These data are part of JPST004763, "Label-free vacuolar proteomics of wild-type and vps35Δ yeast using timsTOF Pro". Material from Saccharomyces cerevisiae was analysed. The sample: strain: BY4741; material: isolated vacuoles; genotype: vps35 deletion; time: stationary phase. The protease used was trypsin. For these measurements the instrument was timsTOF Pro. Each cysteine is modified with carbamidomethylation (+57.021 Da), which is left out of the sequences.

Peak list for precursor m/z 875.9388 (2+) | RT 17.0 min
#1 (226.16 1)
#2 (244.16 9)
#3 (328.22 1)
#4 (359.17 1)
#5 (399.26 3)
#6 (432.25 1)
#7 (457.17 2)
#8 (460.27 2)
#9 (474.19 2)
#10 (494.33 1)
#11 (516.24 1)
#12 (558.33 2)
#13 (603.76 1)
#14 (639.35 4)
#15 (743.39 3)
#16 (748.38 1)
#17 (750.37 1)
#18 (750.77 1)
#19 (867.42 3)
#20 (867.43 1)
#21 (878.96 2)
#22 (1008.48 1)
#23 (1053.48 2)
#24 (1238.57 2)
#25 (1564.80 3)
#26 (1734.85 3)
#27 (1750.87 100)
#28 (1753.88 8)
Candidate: WATDIGNHLGEVVDPK 90%
Monoisotopic mass: 1749.8686 Da | Matched intensity: 15% | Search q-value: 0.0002 | Taxon: Saccharomyces cerevisiae
Fragment assignments:
- y2, 244.16
- b3, 359.17
- b4, 474.19
- y12++, 639.35
- y7, 743.39
- prec-NH3++, 867.43
- b9, 1008.48
- y15, 1564.80